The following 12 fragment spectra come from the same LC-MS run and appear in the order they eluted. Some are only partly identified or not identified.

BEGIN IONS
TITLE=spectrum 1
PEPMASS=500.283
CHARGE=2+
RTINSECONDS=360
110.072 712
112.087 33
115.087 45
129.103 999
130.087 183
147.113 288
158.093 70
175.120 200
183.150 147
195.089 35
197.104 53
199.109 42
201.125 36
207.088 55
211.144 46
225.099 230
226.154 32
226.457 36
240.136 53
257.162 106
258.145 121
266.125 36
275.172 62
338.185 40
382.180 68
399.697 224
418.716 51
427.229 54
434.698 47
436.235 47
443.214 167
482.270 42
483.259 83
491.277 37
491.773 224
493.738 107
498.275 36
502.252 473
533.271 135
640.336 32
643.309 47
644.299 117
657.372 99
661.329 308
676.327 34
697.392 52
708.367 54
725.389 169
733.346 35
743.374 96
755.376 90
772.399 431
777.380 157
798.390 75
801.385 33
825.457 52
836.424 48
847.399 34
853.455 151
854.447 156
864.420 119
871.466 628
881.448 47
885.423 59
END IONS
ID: KVDRPEQK, almost certain, 99%
Theoretical neutral mass: 998.5509 Da
Explained peaks: 147.113 -> y(1)+ | 275.172 -> y(2)+ | 657.372 -> y(5)+ | 772.399 -> y(6)+ | 871.466 -> y(7)+ | 436.235 -> y(7)++ | 725.389 -> b(6)+ | 853.455 -> b(7)+ | 427.229 -> b(7)++ | 129.103 -> y(1)-H2O+ | 130.087 -> y(1)-NH3+ | 257.162 -> y(2)-H2O+ | 258.145 -> y(2)-NH3+ | 483.259 -> y(4)-H2O+ | 640.336 -> y(5)-NH3+ | 755.376 -> y(6)-NH3+ | 854.447 -> y(7)-NH3+ | 211.144 -> b(2)-NH3+ | 482.270 -> b(4)-NH3+ | 708.367 -> b(6)-NH3+ | 836.424 -> b(7)-NH3+ | 418.716 -> b(7)-NH3++ | 825.457 -> a(7)+ | 491.277 -> precursor-H2O++ | 491.773 -> precursor-NH3++ | 112.087 -> immonium R-NH3

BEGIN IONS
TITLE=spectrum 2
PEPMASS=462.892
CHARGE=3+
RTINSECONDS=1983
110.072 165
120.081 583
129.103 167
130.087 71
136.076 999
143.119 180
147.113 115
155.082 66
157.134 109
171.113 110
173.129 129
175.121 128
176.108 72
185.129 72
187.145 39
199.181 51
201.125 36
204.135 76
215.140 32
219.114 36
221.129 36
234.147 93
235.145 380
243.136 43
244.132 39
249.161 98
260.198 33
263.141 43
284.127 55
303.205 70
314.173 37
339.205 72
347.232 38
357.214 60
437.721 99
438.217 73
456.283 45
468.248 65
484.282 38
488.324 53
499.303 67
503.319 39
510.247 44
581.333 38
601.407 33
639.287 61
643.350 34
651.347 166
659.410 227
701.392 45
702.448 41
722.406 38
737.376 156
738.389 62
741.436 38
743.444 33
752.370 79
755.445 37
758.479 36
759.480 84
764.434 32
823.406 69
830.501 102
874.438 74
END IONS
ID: FTTYHGNFMLR, highly likely, 90%
Theoretical neutral mass: 1385.6550 Da
Explained peaks: 175.121 -> y(1)+ | 737.376 -> y(6)+ | 874.438 -> y(7)+ | 437.721 -> y(7)++ | 221.129 -> a(2)+ | 110.072 -> immonium H | 120.081 -> immonium F | 136.076 -> immonium Y

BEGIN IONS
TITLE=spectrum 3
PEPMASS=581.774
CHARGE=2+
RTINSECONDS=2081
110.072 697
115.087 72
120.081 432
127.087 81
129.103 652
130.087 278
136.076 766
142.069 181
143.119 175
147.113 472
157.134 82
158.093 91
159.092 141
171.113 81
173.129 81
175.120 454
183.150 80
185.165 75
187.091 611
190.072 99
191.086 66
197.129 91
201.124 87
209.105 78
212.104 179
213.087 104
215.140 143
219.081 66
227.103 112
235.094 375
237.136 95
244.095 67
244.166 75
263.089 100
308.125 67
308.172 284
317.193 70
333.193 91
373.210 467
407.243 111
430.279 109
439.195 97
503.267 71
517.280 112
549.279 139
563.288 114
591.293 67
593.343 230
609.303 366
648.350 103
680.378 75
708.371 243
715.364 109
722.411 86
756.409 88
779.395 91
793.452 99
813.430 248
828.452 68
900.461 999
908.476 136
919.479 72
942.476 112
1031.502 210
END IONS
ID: MMSGYYLAAR, almost certain, 99%
Theoretical neutral mass: 1161.5311 Da
Explained peaks: 175.120 -> y(1)+ | 317.193 -> y(3)+ | 430.279 -> y(4)+ | 593.343 -> y(5)+ | 756.409 -> y(6)+ | 813.430 -> y(7)+ | 900.461 -> y(8)+ | 1031.502 -> y(9)+ | 263.089 -> b(2)+ | 158.093 -> y(1)-NH3+ | 235.094 -> a(2)+ | 308.125 -> int SGY | 136.076 -> immonium Y

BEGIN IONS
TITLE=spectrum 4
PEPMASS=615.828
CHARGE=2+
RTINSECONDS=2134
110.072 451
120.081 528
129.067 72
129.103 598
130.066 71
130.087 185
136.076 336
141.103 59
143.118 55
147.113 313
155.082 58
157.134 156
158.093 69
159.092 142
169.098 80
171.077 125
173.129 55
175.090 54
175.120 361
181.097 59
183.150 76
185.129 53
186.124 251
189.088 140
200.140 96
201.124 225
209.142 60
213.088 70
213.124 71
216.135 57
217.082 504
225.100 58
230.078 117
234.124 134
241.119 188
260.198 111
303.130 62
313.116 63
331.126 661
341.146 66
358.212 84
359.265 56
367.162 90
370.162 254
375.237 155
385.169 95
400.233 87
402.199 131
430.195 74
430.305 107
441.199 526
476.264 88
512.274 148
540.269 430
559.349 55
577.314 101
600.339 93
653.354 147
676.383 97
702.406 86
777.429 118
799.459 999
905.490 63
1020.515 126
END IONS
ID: LPDQTVTPGFR, highly likely, 90%
Theoretical neutral mass: 1229.6404 Da
Explained peaks: 175.120 -> y(1)+ | 476.264 -> y(4)+ | 577.314 -> y(5)+ | 676.383 -> y(6)+ | 777.429 -> y(7)+ | 905.490 -> y(8)+ | 1020.515 -> y(9)+ | 158.093 -> y(1)-NH3+ | 183.150 -> a(2)+ | 120.081 -> immonium F

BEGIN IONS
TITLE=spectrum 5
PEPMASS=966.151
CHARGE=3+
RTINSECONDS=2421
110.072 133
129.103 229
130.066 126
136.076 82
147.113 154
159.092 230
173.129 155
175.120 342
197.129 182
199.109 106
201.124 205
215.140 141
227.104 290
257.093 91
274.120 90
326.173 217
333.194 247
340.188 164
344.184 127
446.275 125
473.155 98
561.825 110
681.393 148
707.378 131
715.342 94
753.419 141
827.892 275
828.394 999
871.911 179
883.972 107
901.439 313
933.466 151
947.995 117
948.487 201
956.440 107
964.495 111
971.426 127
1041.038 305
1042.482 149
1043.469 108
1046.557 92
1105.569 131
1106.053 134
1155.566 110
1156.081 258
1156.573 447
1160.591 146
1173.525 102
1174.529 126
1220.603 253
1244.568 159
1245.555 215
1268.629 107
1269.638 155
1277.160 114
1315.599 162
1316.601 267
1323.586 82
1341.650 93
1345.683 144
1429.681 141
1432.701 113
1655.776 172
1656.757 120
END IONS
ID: ITEIETEGEQNFGSPAAPVQERPIQR, almost certain, 99%
Theoretical neutral mass: 2895.4363 Da
Explained peaks: 175.120 -> y(1)+ | 561.825 -> y(9)++ | 681.393 -> y(12)++ | 753.419 -> y(14)++ | 883.972 -> y(16)++ | 947.995 -> y(17)++ | 1041.038 -> y(19)++ | 1105.569 -> y(20)++ | 1156.081 -> y(21)++ | 1220.603 -> y(22)++ | 1277.160 -> y(23)++ | 1341.650 -> y(24)++ | 215.140 -> b(2)+ | 344.184 -> b(3)+ | 1244.568 -> b(11)+ | 1268.629 -> y(23)-NH3++ | 197.129 -> b(2)-H2O+ | 326.173 -> b(3)-H2O+ | 1156.573 -> y(21)++ M+1

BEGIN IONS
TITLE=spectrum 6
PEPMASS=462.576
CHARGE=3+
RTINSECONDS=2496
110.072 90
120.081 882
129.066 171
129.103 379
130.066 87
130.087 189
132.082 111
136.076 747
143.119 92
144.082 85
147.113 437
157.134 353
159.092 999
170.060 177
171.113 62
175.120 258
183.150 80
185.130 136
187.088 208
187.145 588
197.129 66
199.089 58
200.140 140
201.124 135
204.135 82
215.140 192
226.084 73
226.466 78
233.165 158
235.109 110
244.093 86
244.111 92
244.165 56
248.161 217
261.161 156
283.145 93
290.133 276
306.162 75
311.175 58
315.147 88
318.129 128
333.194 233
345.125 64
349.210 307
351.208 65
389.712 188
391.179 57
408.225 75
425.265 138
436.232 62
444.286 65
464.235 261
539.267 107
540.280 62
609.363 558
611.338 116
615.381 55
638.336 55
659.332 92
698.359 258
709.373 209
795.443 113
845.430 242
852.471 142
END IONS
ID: ALENLFSADHIR, almost certain, 99%
Theoretical neutral mass: 1384.7099 Da
Explained peaks: 175.120 -> y(1)+ | 425.265 -> y(3)+ | 540.280 -> y(4)+ | 611.338 -> y(5)+ | 306.162 -> y(5)++ | 698.359 -> y(6)+ | 845.430 -> y(7)+ | 185.130 -> b(2)+ | 157.134 -> a(2)+ | 110.072 -> immonium H | 120.081 -> immonium F

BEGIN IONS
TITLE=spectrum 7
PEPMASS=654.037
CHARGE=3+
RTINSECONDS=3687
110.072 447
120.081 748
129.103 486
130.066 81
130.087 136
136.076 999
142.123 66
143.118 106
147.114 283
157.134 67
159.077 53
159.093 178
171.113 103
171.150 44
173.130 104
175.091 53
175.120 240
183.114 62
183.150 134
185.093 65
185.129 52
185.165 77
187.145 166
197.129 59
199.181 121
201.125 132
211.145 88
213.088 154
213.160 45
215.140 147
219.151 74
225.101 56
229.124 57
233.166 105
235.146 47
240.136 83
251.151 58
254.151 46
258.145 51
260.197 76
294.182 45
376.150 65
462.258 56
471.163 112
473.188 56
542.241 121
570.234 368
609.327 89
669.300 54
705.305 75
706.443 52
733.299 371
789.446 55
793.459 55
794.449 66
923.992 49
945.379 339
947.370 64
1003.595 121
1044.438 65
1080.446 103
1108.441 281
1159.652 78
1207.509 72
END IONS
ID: ITGTVLDKEPLAIFSIDK, about even, 45% or ITGTVIDKEPLAIFSIDK, about even, 45%
The I/L forms fit the peaks equally well.
Explained peaks (first sequence): 147.114 -> y(1)+ | 462.258 -> y(4)+ | 609.327 -> y(5)+ | 1003.595 -> y(9)+ | 215.140 -> b(2)+ | 129.103 -> y(1)-H2O+ | 130.087 -> y(1)-NH3+ | 197.129 -> b(2)-H2O+ | 254.151 -> b(3)-H2O+ | 187.145 -> a(2)+ | 240.136 -> int GTV-H2O | 258.145 -> int GTV | 120.081 -> immonium F

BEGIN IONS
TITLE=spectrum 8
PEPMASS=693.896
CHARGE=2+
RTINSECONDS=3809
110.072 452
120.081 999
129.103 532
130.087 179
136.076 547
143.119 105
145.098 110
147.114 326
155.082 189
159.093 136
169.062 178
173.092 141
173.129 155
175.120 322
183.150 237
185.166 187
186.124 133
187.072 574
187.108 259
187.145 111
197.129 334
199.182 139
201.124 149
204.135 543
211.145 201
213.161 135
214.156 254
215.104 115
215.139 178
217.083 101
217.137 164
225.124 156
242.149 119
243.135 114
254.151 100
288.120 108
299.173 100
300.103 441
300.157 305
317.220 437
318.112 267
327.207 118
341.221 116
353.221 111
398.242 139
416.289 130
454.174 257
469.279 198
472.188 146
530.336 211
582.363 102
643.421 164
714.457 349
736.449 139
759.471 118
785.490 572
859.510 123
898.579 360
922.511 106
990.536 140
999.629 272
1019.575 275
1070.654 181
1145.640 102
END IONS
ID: QLSEAVLESIIGK, highly likely, 90%
Theoretical neutral mass: 1385.7766 Da
Explained peaks: 147.114 -> y(1)+ | 204.135 -> y(2)+ | 317.220 -> y(3)+ | 759.471 -> y(7)+ | 1145.640 -> y(11)+ | 242.149 -> b(2)+ | 129.103 -> y(1)-H2O+ | 130.087 -> y(1)-NH3+ | 186.124 -> y(2)-H2O+ | 187.108 -> y(2)-NH3+ | 225.124 -> b(2)-NH3+ | 214.156 -> a(2)+
Likely interfering peptide: EGMATLAALNVLGK, 2+, precursor 694.38. Ions: 187.072 -> b(2)+ | 318.112 -> b(3)+ | 416.289 -> y(4)+ | 530.336 -> y(5)+ | 643.421 -> y(6)+ | 714.457 -> y(7)+ | 785.490 -> y(8)+ | 898.579 -> y(9)+ | 999.629 -> y(10)+

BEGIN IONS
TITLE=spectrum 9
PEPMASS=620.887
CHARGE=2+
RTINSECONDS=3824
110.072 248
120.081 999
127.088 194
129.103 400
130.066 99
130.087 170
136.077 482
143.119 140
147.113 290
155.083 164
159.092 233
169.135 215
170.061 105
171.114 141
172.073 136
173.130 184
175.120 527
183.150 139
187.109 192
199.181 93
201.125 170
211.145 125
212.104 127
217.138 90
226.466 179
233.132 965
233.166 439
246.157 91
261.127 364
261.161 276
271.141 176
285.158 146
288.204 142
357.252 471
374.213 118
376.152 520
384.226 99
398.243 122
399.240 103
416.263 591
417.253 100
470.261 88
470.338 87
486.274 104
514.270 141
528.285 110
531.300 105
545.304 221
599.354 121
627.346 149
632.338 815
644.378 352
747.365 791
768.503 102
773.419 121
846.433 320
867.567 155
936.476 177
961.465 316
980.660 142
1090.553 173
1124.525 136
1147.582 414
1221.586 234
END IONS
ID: M[Oxidation]IIVANLLPLK, almost certain, 99%
Theoretical neutral mass: 1239.7625 Da
Explained peaks: 147.113 -> y(1)+ | 357.252 -> y(3)+ | 470.338 -> y(4)+ | 768.503 -> y(7)+ | 867.567 -> y(8)+ | 980.660 -> y(9)+ | 261.127 -> b(2)+ | 374.213 -> b(3)+ | 129.103 -> y(1)-H2O+ | 130.087 -> y(1)-NH3+ | 233.132 -> a(2)+

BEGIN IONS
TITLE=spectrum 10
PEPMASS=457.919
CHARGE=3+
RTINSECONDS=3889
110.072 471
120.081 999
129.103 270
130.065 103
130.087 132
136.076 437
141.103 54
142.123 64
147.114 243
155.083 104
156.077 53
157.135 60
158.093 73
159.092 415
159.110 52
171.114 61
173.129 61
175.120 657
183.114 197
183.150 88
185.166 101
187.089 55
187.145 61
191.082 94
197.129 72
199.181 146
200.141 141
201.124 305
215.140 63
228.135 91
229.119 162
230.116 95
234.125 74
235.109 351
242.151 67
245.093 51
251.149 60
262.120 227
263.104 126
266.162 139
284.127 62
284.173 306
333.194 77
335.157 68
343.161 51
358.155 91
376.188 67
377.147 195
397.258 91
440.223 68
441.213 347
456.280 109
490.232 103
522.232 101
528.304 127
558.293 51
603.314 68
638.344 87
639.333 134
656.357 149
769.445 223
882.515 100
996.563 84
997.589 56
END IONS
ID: LDFNLLQMLHK, almost certain, 99%
Theoretical neutral mass: 1370.7380 Da
Explained peaks: 147.114 -> y(1)+ | 284.173 -> y(2)+ | 397.258 -> y(3)+ | 528.304 -> y(4)+ | 656.357 -> y(5)+ | 769.445 -> y(6)+ | 882.515 -> y(7)+ | 996.563 -> y(8)+ | 229.119 -> b(2)+ | 376.188 -> b(3)+ | 490.232 -> b(4)+ | 603.314 -> b(5)+ | 129.103 -> y(1)-H2O+ | 130.087 -> y(1)-NH3+ | 266.162 -> y(2)-H2O+ | 639.333 -> y(5)-NH3+ | 201.124 -> a(2)+ | 377.147 -> int DFN | 110.072 -> immonium H | 120.081 -> immonium F

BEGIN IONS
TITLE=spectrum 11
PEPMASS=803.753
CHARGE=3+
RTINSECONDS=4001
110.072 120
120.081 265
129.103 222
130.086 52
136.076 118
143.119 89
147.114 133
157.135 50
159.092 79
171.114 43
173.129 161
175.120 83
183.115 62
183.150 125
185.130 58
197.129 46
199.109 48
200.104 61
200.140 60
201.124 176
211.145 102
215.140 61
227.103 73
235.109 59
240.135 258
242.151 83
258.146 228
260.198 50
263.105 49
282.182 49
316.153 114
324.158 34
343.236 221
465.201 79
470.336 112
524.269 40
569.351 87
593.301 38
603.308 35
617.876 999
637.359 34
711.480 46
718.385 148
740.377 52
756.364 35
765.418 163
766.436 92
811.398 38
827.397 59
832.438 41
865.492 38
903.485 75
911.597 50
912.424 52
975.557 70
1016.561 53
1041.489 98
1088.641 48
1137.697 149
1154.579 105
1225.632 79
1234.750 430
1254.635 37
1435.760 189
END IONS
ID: SIDFAQAAGLPLAIETAHEGLER, highly likely, 90%
Theoretical neutral mass: 2408.2336 Da
Explained peaks: 175.120 -> y(1)+ | 603.308 -> y(5)+ | 740.377 -> y(6)+ | 811.398 -> y(7)+ | 1041.489 -> y(9)+ | 1154.579 -> y(10)+ | 1225.632 -> y(11)+ | 1435.760 -> y(13)+ | 718.385 -> y(13)++ | 201.124 -> b(2)+ | 316.153 -> b(3)+ | 183.115 -> b(2)-H2O+ | 173.129 -> a(2)+ | 200.104 -> int AAG | 242.151 -> int AGL | 282.182 -> int PLA | 110.072 -> immonium H | 120.081 -> immonium F
Likely interfering peptide: LSGLPPETVLQPLLK, 2+, precursor 802.99. Ions: 147.114 -> y(1)+ | 258.146 -> b(3)+ | 260.198 -> y(2)+ | 470.336 -> y(4)+ | 711.480 -> y(6)+ | 911.597 -> y(8)+ | 1137.697 -> y(10)+ | 1234.750 -> y(11)+

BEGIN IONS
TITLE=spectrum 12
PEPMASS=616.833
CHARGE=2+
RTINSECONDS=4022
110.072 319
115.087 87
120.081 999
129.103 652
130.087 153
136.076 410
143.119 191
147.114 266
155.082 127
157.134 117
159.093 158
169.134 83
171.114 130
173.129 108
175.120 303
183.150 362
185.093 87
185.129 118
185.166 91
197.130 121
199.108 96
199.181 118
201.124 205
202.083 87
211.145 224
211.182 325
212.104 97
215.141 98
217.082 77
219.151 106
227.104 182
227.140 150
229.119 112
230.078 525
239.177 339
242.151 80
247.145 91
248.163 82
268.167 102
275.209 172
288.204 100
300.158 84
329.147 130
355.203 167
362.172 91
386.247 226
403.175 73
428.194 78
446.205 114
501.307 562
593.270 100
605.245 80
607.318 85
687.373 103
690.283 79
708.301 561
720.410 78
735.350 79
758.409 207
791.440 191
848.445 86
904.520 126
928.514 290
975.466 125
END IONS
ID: DNVIAIMLDTK, highly likely, 90%
Theoretical neutral mass: 1231.6482 Da
Explained peaks: 147.114 -> y(1)+ | 248.163 -> y(2)+ | 607.318 -> y(5)+ | 720.410 -> y(6)+ | 791.440 -> y(7)+ | 904.520 -> y(8)+ | 230.078 -> b(2)+ | 329.147 -> b(3)+ | 129.103 -> y(1)-H2O+ | 130.087 -> y(1)-NH3+ | 202.083 -> a(2)+

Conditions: Digested with trypsin. Fragmentation = HCD.